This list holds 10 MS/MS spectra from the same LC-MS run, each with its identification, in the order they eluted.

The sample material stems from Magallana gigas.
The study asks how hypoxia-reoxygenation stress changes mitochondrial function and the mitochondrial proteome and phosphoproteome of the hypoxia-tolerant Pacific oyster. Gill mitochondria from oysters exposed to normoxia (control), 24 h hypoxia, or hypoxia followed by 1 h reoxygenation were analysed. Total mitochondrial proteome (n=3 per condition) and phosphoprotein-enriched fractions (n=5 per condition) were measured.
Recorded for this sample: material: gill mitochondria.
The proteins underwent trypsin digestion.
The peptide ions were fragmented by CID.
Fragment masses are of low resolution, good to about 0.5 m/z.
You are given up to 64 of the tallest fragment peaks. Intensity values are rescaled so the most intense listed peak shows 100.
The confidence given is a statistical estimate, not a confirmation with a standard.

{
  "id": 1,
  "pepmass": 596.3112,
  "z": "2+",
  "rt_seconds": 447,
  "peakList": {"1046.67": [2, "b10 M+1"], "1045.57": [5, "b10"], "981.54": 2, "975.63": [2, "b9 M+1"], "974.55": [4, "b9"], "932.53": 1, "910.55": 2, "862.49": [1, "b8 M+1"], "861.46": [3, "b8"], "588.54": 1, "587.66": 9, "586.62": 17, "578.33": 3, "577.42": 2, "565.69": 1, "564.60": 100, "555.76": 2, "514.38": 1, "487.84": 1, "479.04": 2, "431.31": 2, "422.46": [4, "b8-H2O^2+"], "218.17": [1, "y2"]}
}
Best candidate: RM[Oxidation]GEQATALAK
Probability: 0.90
Lower-ranked matches: none
Intensity explained: 13%; Bond coverage: 3 of 10; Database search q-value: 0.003; Measured neutral mass: 1190.608 Da; Order not fixed by the main ion series: R1-A8

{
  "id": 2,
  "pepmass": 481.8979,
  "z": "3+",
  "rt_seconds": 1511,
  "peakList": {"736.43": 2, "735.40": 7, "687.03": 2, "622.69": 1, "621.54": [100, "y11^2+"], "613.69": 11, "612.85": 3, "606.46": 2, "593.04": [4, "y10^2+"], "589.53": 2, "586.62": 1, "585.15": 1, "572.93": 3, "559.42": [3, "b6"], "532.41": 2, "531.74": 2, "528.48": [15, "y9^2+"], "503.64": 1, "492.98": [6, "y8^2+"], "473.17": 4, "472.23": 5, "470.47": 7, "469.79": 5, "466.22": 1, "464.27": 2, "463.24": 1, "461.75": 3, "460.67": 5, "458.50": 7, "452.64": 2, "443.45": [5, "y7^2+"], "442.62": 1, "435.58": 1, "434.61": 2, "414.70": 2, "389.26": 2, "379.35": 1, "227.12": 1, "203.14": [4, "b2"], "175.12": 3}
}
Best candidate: AMGEAVQM[Oxidation]IHQGR
Probability: 0.99
Lower-ranked matches: none
Intensity explained: 59%; Bond coverage: 5 of 12; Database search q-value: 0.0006; Measured neutral mass: 1442.672 Da; Order not fixed by the main ion series: A1-M2, Q7-R13

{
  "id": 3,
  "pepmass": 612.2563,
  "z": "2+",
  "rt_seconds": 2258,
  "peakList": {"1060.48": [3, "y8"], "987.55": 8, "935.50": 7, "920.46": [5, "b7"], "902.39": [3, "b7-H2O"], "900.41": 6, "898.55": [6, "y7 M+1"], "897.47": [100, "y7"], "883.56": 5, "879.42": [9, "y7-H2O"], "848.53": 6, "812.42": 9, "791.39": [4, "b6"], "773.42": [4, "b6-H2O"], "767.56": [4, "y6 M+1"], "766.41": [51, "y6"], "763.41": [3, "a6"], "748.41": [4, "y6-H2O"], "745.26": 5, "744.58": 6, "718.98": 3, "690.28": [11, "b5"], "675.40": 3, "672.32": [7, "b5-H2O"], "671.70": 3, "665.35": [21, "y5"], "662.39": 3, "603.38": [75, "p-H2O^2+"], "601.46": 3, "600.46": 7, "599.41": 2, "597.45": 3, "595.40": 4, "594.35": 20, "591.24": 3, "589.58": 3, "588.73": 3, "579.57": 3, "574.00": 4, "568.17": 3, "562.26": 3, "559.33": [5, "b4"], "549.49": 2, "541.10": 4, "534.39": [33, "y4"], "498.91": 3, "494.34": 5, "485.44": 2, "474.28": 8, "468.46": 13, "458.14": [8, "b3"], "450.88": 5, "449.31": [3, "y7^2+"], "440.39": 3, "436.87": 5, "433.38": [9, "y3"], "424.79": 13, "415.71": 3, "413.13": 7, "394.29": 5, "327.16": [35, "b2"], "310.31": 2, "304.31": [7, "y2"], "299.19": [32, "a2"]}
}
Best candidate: YYMTMTEER
Probability: 0.99
Lower-ranked matches: none
Intensity explained: 68%; Bond coverage: 7 of 8; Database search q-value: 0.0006; Measured neutral mass: 1222.498 Da; Order not fixed by the main ion series: E8-R9

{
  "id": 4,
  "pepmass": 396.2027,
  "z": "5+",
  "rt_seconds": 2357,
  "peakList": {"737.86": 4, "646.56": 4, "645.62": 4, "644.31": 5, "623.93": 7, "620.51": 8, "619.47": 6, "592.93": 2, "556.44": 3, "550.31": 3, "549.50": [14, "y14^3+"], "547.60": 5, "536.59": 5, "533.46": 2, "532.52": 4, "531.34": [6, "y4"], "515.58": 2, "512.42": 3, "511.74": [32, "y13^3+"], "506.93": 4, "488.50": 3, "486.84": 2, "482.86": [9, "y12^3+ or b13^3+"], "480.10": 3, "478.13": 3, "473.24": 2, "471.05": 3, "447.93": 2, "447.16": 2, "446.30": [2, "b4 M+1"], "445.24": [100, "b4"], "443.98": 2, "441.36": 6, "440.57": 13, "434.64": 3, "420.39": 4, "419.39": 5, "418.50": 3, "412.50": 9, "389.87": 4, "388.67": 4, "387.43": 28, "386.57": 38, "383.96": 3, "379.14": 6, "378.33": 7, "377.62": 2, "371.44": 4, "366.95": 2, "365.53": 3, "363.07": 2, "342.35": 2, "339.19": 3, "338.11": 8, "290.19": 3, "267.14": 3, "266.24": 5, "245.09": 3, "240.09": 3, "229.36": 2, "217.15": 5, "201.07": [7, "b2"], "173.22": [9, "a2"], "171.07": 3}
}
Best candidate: SLMLSSHNFGEKDLDRK
Probability: 0.95
Lower-ranked matches: none
Intensity explained: 39%; Bond coverage: 4 of 16; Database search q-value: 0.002; Measured neutral mass: 1975.977 Da; Order not fixed by the main ion series: S1-L2, S5-D13, L14-K17

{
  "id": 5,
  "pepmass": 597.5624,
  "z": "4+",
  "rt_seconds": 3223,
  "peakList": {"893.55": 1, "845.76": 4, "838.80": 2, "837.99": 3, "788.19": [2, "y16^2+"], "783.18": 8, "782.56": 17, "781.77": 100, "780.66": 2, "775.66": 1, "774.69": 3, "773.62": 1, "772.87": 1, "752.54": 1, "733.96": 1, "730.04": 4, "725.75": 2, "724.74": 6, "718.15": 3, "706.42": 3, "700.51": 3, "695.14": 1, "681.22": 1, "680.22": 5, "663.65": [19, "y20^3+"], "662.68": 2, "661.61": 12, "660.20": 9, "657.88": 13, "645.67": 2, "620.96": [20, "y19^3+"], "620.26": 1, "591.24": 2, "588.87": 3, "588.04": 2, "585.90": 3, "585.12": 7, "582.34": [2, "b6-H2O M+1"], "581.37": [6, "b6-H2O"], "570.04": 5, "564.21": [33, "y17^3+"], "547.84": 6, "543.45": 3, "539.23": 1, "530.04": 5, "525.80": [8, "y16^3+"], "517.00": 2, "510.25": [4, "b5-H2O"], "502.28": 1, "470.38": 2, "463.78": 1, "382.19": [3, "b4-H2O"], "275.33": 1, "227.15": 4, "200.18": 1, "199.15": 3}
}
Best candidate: EAAQQAVDADVHVLGVSTLAAGHK
Probability: 0.99
Lower-ranked matches: none
Intensity explained: 27%; Bond coverage: 4 of 23; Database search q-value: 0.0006; Measured neutral mass: 2386.220 Da; Order not fixed by the main ion series: E1-Q4, A6-V7, A9-K24

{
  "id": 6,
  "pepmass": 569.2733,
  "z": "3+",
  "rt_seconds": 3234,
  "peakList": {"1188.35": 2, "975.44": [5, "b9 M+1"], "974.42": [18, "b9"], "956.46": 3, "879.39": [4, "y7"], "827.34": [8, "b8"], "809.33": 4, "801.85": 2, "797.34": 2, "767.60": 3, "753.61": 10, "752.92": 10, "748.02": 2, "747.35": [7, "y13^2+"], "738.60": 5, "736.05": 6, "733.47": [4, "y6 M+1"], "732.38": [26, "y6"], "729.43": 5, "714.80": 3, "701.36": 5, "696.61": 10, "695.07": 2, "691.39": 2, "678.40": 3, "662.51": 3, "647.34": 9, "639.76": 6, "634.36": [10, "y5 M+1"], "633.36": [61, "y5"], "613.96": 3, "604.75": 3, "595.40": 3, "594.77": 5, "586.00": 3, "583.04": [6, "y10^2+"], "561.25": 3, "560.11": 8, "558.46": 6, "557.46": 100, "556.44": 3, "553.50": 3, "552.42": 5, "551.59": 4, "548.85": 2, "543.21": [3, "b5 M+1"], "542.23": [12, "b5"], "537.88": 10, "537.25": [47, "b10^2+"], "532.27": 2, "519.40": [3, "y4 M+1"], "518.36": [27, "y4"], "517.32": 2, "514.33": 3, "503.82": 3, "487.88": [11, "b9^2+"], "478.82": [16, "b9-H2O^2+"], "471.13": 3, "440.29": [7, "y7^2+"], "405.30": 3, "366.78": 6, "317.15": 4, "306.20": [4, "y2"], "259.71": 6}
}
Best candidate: VIEEAPSTFVDPDMR
Probability: 0.99
Lower-ranked matches: none
Intensity explained: 49%; Bond coverage: 7 of 14; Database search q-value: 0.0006; Measured neutral mass: 1704.798 Da; Order not fixed by the main ion series: V1-I2, E3-A5, P6-T8, P12-D13, M14-R15

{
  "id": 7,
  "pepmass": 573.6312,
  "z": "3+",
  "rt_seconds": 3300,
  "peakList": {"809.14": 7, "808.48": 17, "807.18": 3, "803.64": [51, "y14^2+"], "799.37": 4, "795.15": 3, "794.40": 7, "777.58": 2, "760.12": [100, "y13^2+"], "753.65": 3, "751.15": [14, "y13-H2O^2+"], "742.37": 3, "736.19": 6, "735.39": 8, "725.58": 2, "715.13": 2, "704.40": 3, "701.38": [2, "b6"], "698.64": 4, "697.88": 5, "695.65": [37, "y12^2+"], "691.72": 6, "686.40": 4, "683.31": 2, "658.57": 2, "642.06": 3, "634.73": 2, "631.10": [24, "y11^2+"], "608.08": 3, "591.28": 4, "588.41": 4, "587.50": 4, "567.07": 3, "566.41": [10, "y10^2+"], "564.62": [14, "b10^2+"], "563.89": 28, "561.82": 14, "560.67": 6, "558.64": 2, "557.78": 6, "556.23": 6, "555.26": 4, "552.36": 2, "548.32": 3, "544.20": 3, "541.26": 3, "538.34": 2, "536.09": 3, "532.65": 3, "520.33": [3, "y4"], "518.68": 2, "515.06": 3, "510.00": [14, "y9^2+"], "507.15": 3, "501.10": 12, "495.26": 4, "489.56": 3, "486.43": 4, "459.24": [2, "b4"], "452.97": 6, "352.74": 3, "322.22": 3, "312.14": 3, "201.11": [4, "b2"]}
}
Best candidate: LSEEELNSLIAHAHR
Probability: 0.99
Lower-ranked matches: none
Intensity explained: 52%; Bond coverage: 8 of 14; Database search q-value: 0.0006; Measured neutral mass: 1717.872 Da; Order not fixed by the main ion series: N7-I10, H12-R15

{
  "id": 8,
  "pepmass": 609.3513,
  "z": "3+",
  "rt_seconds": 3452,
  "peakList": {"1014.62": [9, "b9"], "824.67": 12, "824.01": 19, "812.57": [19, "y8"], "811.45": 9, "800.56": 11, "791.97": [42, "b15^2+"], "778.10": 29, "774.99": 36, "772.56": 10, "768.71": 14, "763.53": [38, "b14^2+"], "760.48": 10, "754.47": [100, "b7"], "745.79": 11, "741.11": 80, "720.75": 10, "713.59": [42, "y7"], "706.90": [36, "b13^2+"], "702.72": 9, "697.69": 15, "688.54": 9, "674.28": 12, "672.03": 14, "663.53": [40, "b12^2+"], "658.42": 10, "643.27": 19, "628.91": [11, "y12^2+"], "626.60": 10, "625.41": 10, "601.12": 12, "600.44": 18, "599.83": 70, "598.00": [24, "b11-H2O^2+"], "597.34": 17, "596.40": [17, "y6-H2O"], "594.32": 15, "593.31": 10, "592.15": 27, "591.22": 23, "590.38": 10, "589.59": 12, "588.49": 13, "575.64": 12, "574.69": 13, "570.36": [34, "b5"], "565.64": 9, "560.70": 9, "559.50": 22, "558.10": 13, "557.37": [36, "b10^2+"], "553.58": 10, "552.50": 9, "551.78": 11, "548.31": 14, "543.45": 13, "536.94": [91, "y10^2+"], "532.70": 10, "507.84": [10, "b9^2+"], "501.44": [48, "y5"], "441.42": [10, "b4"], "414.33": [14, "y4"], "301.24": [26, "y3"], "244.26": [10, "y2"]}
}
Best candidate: KQIAEPSPYVVLSLGPK
Probability: 0.99
Lower-ranked matches: none
Intensity explained: 47%; Bond coverage: 9 of 16; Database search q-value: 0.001; Measured neutral mass: 1825.032 Da; Order not fixed by the main ion series: K1-A4, P6-S7, P8-Y9, V11-L12, P16-K17

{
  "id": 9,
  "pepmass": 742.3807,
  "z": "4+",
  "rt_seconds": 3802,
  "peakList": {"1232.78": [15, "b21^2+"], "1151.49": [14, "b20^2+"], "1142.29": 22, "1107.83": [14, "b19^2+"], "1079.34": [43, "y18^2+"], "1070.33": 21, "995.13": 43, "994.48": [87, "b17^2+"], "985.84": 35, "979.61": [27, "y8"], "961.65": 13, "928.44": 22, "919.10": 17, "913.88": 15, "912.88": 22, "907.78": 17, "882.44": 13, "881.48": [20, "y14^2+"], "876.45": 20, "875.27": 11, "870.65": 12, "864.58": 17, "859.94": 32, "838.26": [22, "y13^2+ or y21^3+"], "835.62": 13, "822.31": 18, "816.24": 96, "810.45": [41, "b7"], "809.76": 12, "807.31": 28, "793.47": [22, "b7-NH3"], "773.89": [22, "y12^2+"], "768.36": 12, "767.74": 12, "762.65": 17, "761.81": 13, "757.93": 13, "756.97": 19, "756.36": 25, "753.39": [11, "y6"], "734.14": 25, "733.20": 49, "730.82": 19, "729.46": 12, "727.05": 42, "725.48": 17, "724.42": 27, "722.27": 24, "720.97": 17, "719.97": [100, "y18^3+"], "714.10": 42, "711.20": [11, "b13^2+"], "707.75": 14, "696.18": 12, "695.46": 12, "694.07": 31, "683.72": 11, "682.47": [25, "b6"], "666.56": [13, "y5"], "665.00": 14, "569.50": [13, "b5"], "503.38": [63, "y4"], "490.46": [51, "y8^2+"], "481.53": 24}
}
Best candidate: INVQNIQPGLQSQFEKYPESYINTR
Probability: 0.99
Lower-ranked matches: none
Intensity explained: 38%; Bond coverage: 9 of 24; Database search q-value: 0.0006; Measured neutral mass: 2965.494 Da; Order not fixed by the main ion series: I1-N5, P8-Q11, S12-Q13, F14-Y17, P18-E19, I22-R25

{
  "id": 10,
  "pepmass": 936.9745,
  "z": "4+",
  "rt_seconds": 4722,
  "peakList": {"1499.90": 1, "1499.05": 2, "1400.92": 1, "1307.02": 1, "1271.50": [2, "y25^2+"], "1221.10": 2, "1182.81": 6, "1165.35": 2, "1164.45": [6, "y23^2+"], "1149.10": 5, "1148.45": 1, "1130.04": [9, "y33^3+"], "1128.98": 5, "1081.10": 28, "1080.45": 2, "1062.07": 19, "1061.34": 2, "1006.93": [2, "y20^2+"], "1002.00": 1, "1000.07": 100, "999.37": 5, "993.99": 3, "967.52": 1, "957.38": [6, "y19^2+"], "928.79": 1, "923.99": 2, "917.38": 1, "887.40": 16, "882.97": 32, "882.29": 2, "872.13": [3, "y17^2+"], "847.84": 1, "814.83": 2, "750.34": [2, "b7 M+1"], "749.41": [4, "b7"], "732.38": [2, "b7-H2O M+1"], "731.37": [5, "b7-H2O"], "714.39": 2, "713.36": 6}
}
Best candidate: VTTGFGWPVGMATLADEVGIDVAAHVAEDLGKAFGSR
Probability: 0.98
Lower-ranked matches: none
Intensity explained: 14%; Bond coverage: 7 of 36; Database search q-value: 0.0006; Measured neutral mass: 3743.869 Da; Order not fixed by the main ion series: V1-G4, F5-W7, P8-A12, T13-L14, A15-E17, G19-I20, D21-R37